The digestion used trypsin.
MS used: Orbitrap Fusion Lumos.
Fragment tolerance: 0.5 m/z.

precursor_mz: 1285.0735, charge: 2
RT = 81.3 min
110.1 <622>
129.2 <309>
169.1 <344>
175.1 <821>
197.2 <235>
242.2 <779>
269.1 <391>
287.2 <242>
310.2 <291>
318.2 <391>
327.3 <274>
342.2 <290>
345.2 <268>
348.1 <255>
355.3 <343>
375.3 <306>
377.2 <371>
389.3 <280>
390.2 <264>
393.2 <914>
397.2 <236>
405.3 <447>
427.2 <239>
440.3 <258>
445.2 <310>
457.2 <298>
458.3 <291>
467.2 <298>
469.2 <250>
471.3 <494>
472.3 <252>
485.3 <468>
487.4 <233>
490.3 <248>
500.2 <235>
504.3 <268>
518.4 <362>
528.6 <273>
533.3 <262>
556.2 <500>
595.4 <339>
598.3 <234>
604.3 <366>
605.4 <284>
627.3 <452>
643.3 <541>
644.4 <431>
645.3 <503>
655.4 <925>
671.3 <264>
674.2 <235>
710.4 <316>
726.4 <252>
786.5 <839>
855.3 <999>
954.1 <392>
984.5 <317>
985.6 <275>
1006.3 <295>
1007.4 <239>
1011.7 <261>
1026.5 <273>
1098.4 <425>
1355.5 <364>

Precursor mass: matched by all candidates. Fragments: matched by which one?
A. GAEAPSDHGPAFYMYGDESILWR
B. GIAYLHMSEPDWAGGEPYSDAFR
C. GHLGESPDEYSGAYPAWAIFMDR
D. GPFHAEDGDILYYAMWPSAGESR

Candidate B, GIAYLHMSEPDWAGGEPYSDAFR.

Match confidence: very high, 99%
Fragment matches: 110.1 [imm. H], 175.1 [y1], 242.2 [b3], 375.3 [y3-H2O], 393.2 [y3], 405.3 [b4], 490.3 [a5 or y4-H2O], 500.2 [b5-H2O], 518.4 [b5], 595.4 [y5], 655.4 [b6], 786.5 [b7], 855.3 [y7], 984.5 [y8], 1026.5 [y18++], 1098.4 [y10], 1355.5 [y12]